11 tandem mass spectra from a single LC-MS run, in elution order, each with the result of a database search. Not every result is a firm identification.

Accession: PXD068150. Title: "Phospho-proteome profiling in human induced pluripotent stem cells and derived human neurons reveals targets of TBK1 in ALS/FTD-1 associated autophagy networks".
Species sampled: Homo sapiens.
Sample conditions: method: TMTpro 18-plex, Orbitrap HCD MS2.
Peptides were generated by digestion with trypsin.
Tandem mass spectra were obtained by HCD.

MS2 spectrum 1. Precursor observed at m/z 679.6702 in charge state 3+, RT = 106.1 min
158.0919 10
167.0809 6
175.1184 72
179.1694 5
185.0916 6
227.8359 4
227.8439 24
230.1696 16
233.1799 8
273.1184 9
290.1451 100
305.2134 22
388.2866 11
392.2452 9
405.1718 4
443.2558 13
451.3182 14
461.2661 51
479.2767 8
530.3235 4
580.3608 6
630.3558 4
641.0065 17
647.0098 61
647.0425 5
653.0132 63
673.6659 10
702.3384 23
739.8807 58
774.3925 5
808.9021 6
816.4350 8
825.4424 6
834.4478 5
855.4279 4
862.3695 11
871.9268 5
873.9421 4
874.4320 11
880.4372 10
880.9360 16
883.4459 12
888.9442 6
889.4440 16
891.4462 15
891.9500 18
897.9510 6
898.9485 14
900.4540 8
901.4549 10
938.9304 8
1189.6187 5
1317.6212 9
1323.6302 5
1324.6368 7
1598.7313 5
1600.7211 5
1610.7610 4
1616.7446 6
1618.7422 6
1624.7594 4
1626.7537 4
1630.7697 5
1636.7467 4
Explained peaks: y1 at 175.1184 | y2 at 290.1451 | y3 at 405.1718 | y6 at 702.3384 | y7 at 862.3695 | y10++ at 739.8807 | b1 at 392.2452 | b10++ at 874.4320 | y1-NH3 at 158.0919 | y2-NH3 at 273.1184 | y11-H3PO4++ at 774.3925 | b2-H3PO4 at 461.2661 | b10-H3PO4++ at 825.4424 | parent-H3PO4+++ at 647.0098 | parent-H2O+++ at 673.6659 | int. PS-H2O at 167.0809 | int. PS at 185.0916 | cleaved tag at 305.2134
Possible identities:
1. (tmtpro)-SS(ph)PSK(tmtpro)C(cam)PSLDDR - probable
Molecular formula: C69[13C]14H140N19[15N]4O31PS | Cleavages seen: 7 of 11

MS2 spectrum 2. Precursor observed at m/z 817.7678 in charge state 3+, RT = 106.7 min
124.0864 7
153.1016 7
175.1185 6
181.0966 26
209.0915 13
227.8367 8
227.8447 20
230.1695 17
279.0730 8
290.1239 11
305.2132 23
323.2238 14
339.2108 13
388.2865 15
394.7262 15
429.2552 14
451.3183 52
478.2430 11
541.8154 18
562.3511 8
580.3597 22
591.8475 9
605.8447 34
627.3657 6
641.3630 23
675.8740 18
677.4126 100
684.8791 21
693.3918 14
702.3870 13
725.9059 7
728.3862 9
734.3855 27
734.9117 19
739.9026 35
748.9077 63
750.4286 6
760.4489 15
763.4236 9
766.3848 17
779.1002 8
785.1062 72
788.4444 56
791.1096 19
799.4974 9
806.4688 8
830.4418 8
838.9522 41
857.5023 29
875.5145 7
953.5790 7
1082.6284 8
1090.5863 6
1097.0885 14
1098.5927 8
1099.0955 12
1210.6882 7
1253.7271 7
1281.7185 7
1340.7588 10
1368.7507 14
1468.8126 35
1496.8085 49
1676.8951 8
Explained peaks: y1 at 451.3183 | y2 at 580.3597 | y3 at 677.4126 | y3++ at 339.2108 | y5++ at 478.2430 | b5 at 953.5790 | b6 at 1082.6284 | b6++ at 541.8154 | b7 at 1210.6882 | b7++ at 605.8447 | b8 at 1281.7185 | b8++ at 641.3630 | b9 at 1368.7507 | b9++ at 684.8791 | b10 at 1496.8085 | b10++ at 748.9077 | y2-H2O at 562.3511 | y4-H3PO4 at 760.4489 | y5-H3PO4 at 857.5023 | y5-H3PO4++ at 429.2552 | b4-NH3 at 799.4974 | b9-H2O++ at 675.8740 | b10-H2O++ at 739.9026 | b12-H3PO4 at 1676.8951 | b12-H3PO4++ at 838.9522 | a8 at 1253.7271 | a9 at 1340.7588 | a10 at 1468.8126 | parent-H3PO4+++ at 785.1062 | int. PT(ph) at 279.0730 | cleaved tag at 305.2132
Possible identities:
1. (tmtpro)-LRLEHEQASQPT(ph)PEK(tmtpro) - secure
Molecular formula: C91[13C]14H174N25[15N]4O35P | Cleavages seen: 9 of 14

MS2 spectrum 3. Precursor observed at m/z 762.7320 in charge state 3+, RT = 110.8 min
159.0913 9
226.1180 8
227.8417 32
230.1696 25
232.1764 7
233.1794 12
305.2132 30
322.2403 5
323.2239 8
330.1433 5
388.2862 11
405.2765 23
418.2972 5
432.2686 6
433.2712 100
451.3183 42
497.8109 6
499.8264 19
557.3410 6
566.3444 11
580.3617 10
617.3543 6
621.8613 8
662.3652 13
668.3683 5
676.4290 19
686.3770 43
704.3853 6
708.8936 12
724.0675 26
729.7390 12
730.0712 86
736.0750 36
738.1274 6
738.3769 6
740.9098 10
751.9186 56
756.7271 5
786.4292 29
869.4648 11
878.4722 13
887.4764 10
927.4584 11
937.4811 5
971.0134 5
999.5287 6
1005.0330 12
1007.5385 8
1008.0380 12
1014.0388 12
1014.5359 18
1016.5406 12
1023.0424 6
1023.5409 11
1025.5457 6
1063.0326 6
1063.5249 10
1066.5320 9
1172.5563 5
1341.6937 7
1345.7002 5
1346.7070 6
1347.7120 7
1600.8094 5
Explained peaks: y1 at 451.3183 | y2 at 566.3444 | y3++ at 499.8264 | y4++ at 557.3410 | y5++ at 621.8613 | y7++ at 751.9186 | y10++ at 927.4584 | b1 at 433.2712 | b3 at 617.3543 | y8-H3PO4++ at 786.4292 | y10-H3PO4++ at 878.4722 | b4-H3PO4 at 686.3770 | a1 at 405.2765 | parent-H3PO4+++ at 730.0712 | parent-H2O+++ at 756.7271 | cleaved tag at 305.2132
Possible identities:
1. (tmtpro)-QPSS(ph)PYEDK(tmtpro)DK(tmtpro) - secure
Molecular formula: C79[13C]21H160N17[15N]6O34P | Cleavages seen: 8 of 10

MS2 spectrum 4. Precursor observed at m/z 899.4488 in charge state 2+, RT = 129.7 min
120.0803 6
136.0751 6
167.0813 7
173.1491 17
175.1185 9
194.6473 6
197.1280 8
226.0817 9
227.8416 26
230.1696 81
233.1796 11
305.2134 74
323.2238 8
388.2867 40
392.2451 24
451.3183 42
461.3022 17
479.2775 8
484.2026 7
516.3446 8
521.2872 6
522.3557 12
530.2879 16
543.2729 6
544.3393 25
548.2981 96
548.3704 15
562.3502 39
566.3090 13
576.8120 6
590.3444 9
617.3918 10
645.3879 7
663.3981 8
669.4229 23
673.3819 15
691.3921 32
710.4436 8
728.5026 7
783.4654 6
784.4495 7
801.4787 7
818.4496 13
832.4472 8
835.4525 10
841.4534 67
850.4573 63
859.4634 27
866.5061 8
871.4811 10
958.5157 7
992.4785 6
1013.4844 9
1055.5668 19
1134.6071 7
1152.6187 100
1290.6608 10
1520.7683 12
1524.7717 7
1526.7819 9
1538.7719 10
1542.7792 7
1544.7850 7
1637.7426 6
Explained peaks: y1 at 451.3183 | y2 at 522.3557 | y3 at 669.4229 | y4 at 784.4495 | y5 at 871.4811 | y6 at 958.5157 | y7 at 1055.5668 | y8 at 1152.6187 | y8++ at 576.8120 | b1 at 392.2451 | b2 at 479.2775 | y8-H2O at 1134.6071 | b3-H3PO4 at 548.2981 | parent-H3PO4++ at 850.4573 | int. PPSSD at 484.2026 | imm F at 120.0803 | cleaved tag at 305.2134
Possible identities:
1. (tmtpro)-SSS(ph)PPSSDFAK(tmtpro) - secure
Molecular formula: C63[13C]14H123N14[15N]4O28P | Cleavages seen: 10 of 10

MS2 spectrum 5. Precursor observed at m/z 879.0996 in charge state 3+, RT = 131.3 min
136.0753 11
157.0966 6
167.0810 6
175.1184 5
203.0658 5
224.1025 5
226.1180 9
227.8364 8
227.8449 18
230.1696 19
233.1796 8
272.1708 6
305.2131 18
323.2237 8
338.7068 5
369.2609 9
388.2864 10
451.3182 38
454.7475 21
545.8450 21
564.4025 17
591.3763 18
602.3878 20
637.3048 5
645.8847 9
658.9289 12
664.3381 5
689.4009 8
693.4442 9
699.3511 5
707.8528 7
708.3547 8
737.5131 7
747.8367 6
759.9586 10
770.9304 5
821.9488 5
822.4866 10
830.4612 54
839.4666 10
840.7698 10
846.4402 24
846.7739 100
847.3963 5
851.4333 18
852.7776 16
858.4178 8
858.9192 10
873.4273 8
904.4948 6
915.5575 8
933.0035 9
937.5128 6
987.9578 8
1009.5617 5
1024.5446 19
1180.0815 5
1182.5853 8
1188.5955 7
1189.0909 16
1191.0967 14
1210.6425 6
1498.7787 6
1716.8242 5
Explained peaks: y1 at 451.3182 | y2 at 564.4025 | y3 at 693.4442 | y4 at 822.4866 | y5 at 937.5128 | y6 at 1024.5446 | y8 at 1210.6425 | b3++ at 338.7068 | b4 at 839.4666 | b5-H3PO4++ at 454.7475 | b10-H3PO4++ at 664.3381 | b11-H3PO4++ at 707.8528 | b11-H2O++ at 747.8367 | b14-H3PO4++ at 858.4178 | parent-H3PO4+++ at 846.4402 | parent-NH3+++ at 873.4273 | imm Y at 136.0753 | cleaved tag at 305.2131 | b11-H3PO4++ iso1 at 708.3547 | b14-H3PO4++ iso1 at 858.9192
Possible identities:
1. (tmtpro)-SQRYS(ph)GAYGASVSDEELK(tmtpro) - secure
Molecular formula: C98[13C]14H178N25[15N]4O41P | Cleavages seen: 9 of 17

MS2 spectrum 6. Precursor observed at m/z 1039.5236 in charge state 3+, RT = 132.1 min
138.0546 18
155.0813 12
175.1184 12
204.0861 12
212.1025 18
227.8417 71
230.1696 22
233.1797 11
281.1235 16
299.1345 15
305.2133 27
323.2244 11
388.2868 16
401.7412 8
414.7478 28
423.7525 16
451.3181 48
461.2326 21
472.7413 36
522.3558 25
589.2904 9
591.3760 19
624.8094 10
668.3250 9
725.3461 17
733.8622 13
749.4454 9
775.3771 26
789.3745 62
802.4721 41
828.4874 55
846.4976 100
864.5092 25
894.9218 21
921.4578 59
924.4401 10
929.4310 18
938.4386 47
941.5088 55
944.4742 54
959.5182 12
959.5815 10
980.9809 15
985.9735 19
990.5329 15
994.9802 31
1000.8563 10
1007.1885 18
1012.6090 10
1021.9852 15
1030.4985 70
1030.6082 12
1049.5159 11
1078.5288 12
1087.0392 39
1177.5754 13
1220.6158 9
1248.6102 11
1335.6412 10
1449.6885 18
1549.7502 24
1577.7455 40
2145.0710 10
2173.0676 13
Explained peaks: y1 at 451.3181 | y2 at 522.3558 | y6 at 944.4742 | y6++ at 472.7413 | b5 at 921.4578 | b5++ at 461.2326 | b6 at 1049.5159 | b7 at 1177.5754 | b7++ at 589.2904 | b8 at 1248.6102 | b8++ at 624.8094 | b9 at 1335.6412 | b9++ at 668.3250 | b10 at 1449.6885 | b10++ at 725.3461 | b11 at 1577.7455 | b11++ at 789.3745 | b13++ at 894.9218 | b14++ at 938.4386 | b15++ at 994.9802 | b16++ at 1030.4985 | b17 at 2173.0676 | b17++ at 1087.0392 | y3-H3PO4 at 591.3760 | y5-H3PO4 at 749.4454 | y6-H3PO4 at 846.4976 | y6-H3PO4++ at 423.7525 | y7-H3PO4 at 959.5815 | b14-H2O++ at 929.4310 | b15-H2O++ at 985.9735 | b16-NH3++ at 1021.9852 | b17-NH3++ at 1078.5288 | a8 at 1220.6158 | a11 at 1549.7502 | a17 at 2145.0710 | int. PG at 155.0813 | int. PN at 212.1025 | int. PNS-H2O at 281.1235 | int. PNS at 299.1345 | cleaved tag at 305.2133
Possible identities:
1. (tmtpro)-SREEDQQASNQPNSIALPGTS(ph)AK(tmtpro) - probable
Molecular formula: C114[13C]14H213N34[15N]4O49P | Cleavages seen: 14 of 22

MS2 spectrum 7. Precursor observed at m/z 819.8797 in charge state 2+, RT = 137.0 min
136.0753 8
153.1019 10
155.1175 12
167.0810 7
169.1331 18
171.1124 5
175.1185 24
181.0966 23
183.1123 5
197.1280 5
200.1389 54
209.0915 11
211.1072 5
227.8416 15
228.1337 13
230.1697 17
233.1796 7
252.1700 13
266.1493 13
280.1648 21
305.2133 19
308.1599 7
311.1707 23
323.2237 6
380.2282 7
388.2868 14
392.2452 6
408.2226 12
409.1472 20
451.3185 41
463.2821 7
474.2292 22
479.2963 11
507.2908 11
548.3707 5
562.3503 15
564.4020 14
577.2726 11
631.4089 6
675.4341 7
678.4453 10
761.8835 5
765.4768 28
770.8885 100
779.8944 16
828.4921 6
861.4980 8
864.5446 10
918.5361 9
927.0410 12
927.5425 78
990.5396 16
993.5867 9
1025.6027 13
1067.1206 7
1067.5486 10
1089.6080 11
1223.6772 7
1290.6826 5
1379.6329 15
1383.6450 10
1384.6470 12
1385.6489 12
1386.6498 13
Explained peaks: y1 at 175.1185 | y4 at 474.2292 | b1 at 392.2452 | b2 at 463.2821 | b3 at 562.3503 | b4 at 675.4341 | b7-H3PO4 at 1067.5486 | parent-H3PO4++ at 770.8885 | imm Y at 136.0753 | cleaved tag at 305.2133
Possible identities:
1. (tmtpro)-SAVLC(cam)YS(ph)PSDR - secure
Molecular formula: C60[13C]7H109N16[15N]2O25PS | Cleavages seen: 6 of 10

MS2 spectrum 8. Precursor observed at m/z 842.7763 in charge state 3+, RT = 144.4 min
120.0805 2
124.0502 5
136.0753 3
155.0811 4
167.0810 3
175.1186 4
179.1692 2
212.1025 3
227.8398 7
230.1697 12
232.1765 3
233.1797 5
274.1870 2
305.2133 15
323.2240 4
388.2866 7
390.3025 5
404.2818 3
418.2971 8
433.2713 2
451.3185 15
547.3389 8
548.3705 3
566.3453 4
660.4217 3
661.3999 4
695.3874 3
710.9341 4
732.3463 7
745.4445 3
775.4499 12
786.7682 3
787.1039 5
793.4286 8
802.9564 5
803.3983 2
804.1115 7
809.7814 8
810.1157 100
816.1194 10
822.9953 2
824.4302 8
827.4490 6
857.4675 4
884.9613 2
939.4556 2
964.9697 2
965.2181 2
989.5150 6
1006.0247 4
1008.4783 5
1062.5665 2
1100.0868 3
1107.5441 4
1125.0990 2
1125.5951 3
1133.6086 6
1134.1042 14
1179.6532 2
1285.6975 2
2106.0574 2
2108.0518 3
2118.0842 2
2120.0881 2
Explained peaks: y1 at 451.3185 | y2 at 566.3453 | y3 at 695.3874 | y4 at 824.4302 | y5 at 939.4556 | b1 at 418.2971 | b2 at 547.3389 | b3 at 660.4217 | b4 at 775.4499 | b6++ at 661.3999 | b7++ at 710.9341 | y6-H3PO4 at 1008.4783 | y7-H3PO4 at 1107.5441 | y9-H3PO4++ at 827.4490 | y10-H3PO4++ at 884.9613 | y12-H3PO4++ at 1006.0247 | b8-H3PO4++ at 745.4445 | b9-H3PO4++ at 802.9564 | b12-H3PO4++ at 989.5150 | a1 at 390.3025 | parent-H3PO4+++ at 810.1157 | cleaved tag at 305.2133
Possible identities:
1. (tmtpro)-IEIDNK(tmtpro)VS(ph)DEEDK(tmtpro) - secure
Molecular formula: C87[13C]21H180N19[15N]6O40P | Cleavages seen: 11 of 12

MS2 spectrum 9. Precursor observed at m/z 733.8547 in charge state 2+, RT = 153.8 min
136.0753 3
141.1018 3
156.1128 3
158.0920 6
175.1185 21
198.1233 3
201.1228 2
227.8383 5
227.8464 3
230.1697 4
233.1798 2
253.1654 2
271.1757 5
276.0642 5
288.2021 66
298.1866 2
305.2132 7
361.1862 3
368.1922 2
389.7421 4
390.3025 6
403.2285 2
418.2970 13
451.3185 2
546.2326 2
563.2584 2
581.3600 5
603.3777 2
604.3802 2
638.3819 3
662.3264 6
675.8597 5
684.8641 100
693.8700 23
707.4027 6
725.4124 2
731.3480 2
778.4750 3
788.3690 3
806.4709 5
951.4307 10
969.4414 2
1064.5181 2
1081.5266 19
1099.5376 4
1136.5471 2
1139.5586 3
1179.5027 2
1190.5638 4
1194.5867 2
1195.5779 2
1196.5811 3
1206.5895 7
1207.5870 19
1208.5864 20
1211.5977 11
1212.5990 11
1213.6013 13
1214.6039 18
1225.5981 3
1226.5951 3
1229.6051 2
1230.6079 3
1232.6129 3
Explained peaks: y1 at 175.1185 | y2 at 288.2021 | y3 at 403.2285 | y4 at 563.2584 | y5 at 662.3264 | b1 at 418.2970 | b2 at 581.3600 | b3 at 638.3819 | b7 at 1179.5027 | y1-NH3 at 158.0920 | y2-NH3 at 271.1757 | y4-NH3 at 546.2326 | y6-H3PO4 at 731.3480 | y7-H3PO4 at 788.3690 | y8-H3PO4 at 951.4307 | b4-H3PO4 at 707.4027 | b5-H3PO4 at 806.4709 | b7-H3PO4 at 1081.5266 | a1 at 390.3025 | parent-H3PO4++ at 684.8641 | int. C(cam)D at 276.0642 | imm Y at 136.0753 | cleaved tag at 305.2132
Possible identities:
1. (tmtpro)-LYGS(ph)VC(cam)DLR - secure
Molecular formula: C54[13C]7H101N14[15N]2O21PS | Cleavages seen: 8 of 8

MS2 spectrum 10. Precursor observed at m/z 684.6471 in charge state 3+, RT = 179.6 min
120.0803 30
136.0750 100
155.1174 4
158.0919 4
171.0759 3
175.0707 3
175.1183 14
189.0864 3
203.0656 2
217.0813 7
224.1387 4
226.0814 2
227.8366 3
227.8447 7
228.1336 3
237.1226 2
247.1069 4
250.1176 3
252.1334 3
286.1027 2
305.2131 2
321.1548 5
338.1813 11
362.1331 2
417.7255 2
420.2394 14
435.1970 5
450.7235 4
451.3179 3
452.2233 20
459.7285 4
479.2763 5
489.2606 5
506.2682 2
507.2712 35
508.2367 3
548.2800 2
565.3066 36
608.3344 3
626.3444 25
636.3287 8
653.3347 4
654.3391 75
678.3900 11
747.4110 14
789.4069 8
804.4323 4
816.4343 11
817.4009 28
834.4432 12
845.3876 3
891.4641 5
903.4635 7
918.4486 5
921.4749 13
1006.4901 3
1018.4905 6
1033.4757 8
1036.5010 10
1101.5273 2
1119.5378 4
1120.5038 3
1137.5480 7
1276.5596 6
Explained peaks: y1 at 175.1183 | y2 at 338.1813 | y3 at 452.2233 | y4 at 565.3066 | y5 at 678.3900 | y6 at 845.3876 | b1 at 420.2394 | b2 at 507.2712 | b3 at 654.3391 | b4 at 817.4009 | b5 at 918.4486 | b6 at 1033.4757 | b7 at 1120.5038 | y1-NH3 at 158.0919 | y2-NH3 at 321.1548 | y3-NH3 at 435.1970 | y4-NH3 at 548.2800 | y6-H3PO4 at 747.4110 | y7-H3PO4 at 834.4432 | y7-H3PO4++ at 417.7255 | y8-H3PO4 at 921.4749 | y9-H3PO4 at 1036.5010 | y10-H3PO4 at 1137.5480 | b2-H2O at 489.2606 | b3-H2O at 636.3287 | b9-H3PO4 at 1276.5596 | a2 at 479.2763 | a3 at 626.3444 | a4 at 789.4069 | int. SS at 175.0707 | int. TD-CO at 189.0864 | int. DS at 203.0656 | int. TD at 217.0813 | int. LN at 228.1336 | imm F at 120.0803 | imm Y at 136.0750 | cleaved tag at 305.2131
Possible identities:
1. (tmtpro)-DSFYTDSSS(ph)ILNYR - secure
Molecular formula: C81[13C]7H132N19[15N]2O33P | Cleavages seen: 13 of 13

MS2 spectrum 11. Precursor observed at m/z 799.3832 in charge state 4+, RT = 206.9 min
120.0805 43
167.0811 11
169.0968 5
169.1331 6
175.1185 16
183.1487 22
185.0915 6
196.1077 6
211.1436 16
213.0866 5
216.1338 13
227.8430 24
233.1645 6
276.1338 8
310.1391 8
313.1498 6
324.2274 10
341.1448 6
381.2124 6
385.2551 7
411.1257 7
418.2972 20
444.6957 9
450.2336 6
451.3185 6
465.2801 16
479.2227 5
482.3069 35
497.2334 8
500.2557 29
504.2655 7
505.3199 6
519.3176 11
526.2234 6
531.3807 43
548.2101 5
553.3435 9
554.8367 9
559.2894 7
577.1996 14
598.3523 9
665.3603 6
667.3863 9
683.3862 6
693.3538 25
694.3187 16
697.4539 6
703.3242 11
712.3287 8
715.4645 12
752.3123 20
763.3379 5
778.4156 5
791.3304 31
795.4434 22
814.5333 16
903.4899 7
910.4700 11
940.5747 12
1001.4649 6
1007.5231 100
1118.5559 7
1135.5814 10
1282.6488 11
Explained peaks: y1 at 175.1185 | y4 at 500.2557 | y14++ at 752.3123 | b1 at 418.2972 | b2 at 531.3807 | b4 at 715.4645 | b5 at 814.5333 | y14-H3PO4++ at 703.3242 | b4-H2O at 697.4539 | b7-H3PO4 at 940.5747 | int. PPD at 310.1391 | int. GTGP at 313.1498 | int. SVGS(ph) at 411.1257 | int. PNST(ph)P at 577.1996
Possible identities:
1. (tmtpro)-LIPSVGS(ph)PASSTPLPPDGTGPNST(ph)PNNR - uncertain
2. (tmtpro)-LIPSVGS(ph)PASSTPLPPDGT(ph)GPNSTPNNR - outside chance
3. (tmtpro)-LIPSVGS(ph)PASSTPLPPDGTGPNS(ph)TPNNR - outside chance
4. (tmtpro)-LIPSVGS(ph)PASST(ph)PLPPDGTGPNSTPNNR - outside chance
The peaks do not settle the modification site.